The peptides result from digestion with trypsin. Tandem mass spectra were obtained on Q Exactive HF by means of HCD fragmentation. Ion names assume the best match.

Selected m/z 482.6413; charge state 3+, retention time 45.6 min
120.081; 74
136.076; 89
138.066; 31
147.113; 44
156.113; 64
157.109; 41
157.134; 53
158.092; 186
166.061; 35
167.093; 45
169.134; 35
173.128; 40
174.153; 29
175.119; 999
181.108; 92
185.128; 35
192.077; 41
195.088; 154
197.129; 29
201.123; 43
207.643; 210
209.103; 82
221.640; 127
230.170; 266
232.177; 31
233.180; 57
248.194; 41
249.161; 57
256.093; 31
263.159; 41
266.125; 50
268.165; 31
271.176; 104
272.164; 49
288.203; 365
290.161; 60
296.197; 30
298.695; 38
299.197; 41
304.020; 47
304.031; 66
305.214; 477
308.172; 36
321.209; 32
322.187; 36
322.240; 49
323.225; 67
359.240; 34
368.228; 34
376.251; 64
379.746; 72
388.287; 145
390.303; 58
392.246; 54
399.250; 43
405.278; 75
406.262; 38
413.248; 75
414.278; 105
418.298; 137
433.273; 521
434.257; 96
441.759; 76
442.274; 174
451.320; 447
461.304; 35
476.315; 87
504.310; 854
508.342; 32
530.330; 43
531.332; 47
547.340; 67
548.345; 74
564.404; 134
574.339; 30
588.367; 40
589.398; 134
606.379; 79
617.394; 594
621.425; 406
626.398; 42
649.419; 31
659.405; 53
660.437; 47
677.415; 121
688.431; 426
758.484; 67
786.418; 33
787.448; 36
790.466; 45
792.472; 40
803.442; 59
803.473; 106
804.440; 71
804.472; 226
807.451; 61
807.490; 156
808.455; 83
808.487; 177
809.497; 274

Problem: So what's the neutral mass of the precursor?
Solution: 1444.902 Da, calculated as (m/z − 1.00728) × 3.

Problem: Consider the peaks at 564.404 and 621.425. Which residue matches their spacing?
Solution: The residue mass of glycine (G) is 57.021, which matches the gap of 57.021.

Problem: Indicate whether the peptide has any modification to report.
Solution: Affirmative: a TMTpro tag on the N-terminus and a TMTpro tag on K8.

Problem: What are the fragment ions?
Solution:
ion	m/z
y1 +K[TMTpro]	451.320
y2 +L	564.404
y3 +G	621.425
y4 +H	758.484
y4 2+	379.746
b1 +[TMTpro]-Q	433.273
b2 +A	504.310
b3 +L	617.394
b4 +A	688.431
b5 2+ +H	413.248
b6 2+ +G	441.759
a1	405.278
a2	476.315
a3	589.398
a4	660.437
int AHG	266.125
int HGL	308.172
int LAH	322.187
whole tag	305.214

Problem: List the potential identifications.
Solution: [TMTpro]-QALAHGLK[TMTpro]
Estimated probability: 99%
Runners-up: n/a

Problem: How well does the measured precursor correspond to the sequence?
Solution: The computed m/z is 482.6410; the error is therefore +0.7 ppm.

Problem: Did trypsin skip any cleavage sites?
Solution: There are none.

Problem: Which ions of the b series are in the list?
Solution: b1, b2, b3, b4, b5 and b6.

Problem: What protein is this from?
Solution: Aconitate hydratase, mitochondrial (Aco2, Q9ER34), residues 402 to 409.